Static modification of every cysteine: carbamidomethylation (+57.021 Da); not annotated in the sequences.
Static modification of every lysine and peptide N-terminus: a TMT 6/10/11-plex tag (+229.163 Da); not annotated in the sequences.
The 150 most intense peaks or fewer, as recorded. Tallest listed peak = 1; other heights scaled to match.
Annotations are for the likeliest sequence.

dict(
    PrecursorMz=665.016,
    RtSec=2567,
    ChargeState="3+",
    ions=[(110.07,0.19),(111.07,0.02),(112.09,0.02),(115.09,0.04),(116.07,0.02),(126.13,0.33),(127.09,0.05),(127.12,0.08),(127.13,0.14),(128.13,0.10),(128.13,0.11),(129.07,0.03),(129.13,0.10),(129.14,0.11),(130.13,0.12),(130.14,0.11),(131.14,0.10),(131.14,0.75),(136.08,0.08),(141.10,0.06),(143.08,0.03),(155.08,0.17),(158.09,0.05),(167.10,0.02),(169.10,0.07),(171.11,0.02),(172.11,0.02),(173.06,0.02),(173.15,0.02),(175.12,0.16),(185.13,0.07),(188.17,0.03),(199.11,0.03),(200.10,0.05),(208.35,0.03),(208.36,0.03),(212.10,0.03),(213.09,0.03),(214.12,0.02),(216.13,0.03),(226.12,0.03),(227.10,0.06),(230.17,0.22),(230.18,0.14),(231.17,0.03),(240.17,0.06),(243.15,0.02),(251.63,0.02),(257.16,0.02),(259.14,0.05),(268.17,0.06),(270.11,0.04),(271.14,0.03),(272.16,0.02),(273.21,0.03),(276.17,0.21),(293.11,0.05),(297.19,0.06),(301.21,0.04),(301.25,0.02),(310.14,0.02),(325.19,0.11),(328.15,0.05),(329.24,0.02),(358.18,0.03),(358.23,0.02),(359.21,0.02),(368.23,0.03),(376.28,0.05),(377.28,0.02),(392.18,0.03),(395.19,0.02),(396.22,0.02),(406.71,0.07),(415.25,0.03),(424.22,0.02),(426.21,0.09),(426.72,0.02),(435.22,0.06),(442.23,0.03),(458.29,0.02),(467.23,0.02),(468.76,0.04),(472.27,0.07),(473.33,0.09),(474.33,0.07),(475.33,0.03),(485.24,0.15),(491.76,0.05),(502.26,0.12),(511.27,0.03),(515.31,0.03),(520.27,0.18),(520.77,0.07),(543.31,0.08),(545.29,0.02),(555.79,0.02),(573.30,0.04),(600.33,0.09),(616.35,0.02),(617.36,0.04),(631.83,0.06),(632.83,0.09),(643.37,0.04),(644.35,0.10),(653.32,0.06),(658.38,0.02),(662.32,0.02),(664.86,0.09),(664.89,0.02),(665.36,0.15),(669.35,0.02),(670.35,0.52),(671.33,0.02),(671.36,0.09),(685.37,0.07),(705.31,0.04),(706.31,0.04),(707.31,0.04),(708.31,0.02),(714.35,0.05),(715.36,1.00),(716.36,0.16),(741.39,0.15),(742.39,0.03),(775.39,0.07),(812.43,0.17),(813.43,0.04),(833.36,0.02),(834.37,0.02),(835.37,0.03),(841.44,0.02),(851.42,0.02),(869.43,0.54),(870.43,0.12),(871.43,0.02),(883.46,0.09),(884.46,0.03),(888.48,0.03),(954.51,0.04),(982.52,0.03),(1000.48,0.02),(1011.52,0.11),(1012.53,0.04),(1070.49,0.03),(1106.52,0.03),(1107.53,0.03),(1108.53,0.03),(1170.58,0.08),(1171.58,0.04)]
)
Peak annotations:
y1 +R	175.12
y2 +T	276.17
y4 +PE	502.26
y4²⁺	251.63
y5 +A	573.30
y6 +P	670.35
y7 +A	741.39
y9 +AA	883.46
y10 +A	954.51
y11 +G	1011.52
b1 +A	301.21
b2 +G	358.23
b3 +G	415.25
b4 +G	472.27
b5 +A	543.31
b6 +G	600.33
b7 +D	715.36
b9 +PG	869.43
b10 +L	982.52
y1-NH3	158.09
y2-NH3	259.14
y4-NH3	485.24
y6-NH3	653.32
b9-H2O	851.42
a1	273.21
a5	515.31
a9	841.44
internal-AA-CO	115.09
internal-PG-CO	127.09
internal-GA	129.07
internal-AP-CO	141.10
internal-AA	143.08
internal-PG	155.08
internal-AP	169.10
internal-GL	171.11
internal-GD	173.06
internal-PE-CO	199.11
internal-GAA	200.10
internal-DP	213.09
internal-AAA	214.12
internal-PE	227.10
internal-PGL	268.17
internal-GDP	270.11
internal-GAAA	271.14
internal-PET-H2O	310.14
internal-PGLG	325.19
internal-PET	328.15
internal-PAPE	395.19
internal-PGLGA	396.22
R-NH3 immonium	112.09
intact tag	230.17
tag reporter	126.13
tag reporter	127.12
tag reporter	127.13
tag reporter	128.13
tag reporter	128.13
tag reporter	129.13
tag reporter	129.14
tag reporter	130.13
tag reporter	130.14
tag reporter	131.14
tag reporter	131.14
intact tag iso1	231.17
y6 iso1	671.36
b7 iso1	716.36
y7 iso1	742.39
b9 iso1	870.43
b9 iso2	871.43
y9 iso1	884.46
y11 iso1	1012.53
Putative IDs:
#1 AGGGAGDPGLGAAAAPAPETR (99%)
Modified residues: only the fixed ones; Formula: C81[13C]4H138N25[15N]O29; Calculated mass: 1992.0228 Da; Explained intensity: 67%; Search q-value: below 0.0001; Measured neutral mass: 1992.026 Da

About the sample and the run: Taxonomy: Homo sapiens. Cleaved with trypsin. The peptide ions were fragmented by HCD; the mass spectrometer was Q Exactive HF.